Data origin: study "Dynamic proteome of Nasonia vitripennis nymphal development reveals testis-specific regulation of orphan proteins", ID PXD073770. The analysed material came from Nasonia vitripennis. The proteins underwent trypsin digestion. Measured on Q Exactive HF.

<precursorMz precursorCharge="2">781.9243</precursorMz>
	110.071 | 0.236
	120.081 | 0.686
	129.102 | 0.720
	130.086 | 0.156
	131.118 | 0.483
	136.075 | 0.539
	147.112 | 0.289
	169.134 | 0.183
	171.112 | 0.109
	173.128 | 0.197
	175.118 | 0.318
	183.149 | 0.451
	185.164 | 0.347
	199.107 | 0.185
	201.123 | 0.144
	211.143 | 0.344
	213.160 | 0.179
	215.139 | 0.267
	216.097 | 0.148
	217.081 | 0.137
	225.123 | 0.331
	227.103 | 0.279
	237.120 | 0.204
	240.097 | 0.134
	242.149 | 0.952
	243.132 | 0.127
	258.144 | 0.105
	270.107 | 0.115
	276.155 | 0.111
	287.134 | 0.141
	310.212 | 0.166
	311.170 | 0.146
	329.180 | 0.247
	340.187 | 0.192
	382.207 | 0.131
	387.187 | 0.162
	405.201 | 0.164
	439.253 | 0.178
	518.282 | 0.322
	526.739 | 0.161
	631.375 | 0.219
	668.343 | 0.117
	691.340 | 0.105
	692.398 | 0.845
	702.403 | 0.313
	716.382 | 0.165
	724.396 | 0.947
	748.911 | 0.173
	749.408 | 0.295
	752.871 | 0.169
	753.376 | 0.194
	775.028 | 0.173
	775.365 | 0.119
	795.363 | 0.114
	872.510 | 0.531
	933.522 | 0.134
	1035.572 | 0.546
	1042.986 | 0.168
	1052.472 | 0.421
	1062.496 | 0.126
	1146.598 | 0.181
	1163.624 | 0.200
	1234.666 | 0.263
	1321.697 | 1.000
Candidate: IQSAQYGLALLEEK
Estimated confidence: very high
PTMs: none; Theoretical neutral mass: 1561.8352 Da; Bond coverage: 10 of 13; Precursor neutral mass: 1561.834 Da
Annotated peaks:
y1-18: 129.102
y1-17: 130.086
imm(Y): 136.075
y1: 147.112
b2-17: 225.123
b2: 242.149
y2-18: 258.144
y2: 276.155
int QSA: 287.134
b3-18: 311.170
b3: 329.180
b4-18: 382.207
y3-18: 387.187
y3: 405.201
y4: 518.282
b6: 691.340
y6: 702.403
y13-18^2: 716.382
y8: 872.510
y9: 1035.572
y10-17: 1146.598
y10: 1163.624
y11: 1234.666
y12: 1321.697